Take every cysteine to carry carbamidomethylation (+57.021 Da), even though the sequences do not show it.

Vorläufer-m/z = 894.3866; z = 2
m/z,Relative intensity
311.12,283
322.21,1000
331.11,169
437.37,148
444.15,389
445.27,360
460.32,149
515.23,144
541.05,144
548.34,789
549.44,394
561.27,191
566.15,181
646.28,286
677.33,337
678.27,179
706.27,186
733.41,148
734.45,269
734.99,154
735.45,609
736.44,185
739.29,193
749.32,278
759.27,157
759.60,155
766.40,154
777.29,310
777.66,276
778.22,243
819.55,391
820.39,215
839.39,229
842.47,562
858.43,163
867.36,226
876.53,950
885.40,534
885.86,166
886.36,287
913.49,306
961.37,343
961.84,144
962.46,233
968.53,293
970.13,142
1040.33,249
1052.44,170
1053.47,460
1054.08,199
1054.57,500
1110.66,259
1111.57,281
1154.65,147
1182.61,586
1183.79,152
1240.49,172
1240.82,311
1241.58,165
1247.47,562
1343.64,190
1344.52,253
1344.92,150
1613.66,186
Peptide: FYMVGDNPASDMEGVR (confidence 80%)
Neutral mass: 1786.759 Da
Peak assignments: b2 at 311.12 | y3 at 331.11 | y4 at 460.32 | b4 at 541.05 | y6 at 706.27 | y14^2 at 739.29 | precursor-H2O^2 at 885.40 | y9 at 961.37 | y12 at 1247.47 | b15 at 1613.66

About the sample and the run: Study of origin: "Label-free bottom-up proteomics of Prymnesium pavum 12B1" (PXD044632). Organism: Prymnesium parvum. Digestion protease: trypsin. Mass spectrometer Orbitrap Fusion, fragmentation CID. Low-resolution MS/MS; allow 0.5 m/z on fragment masses.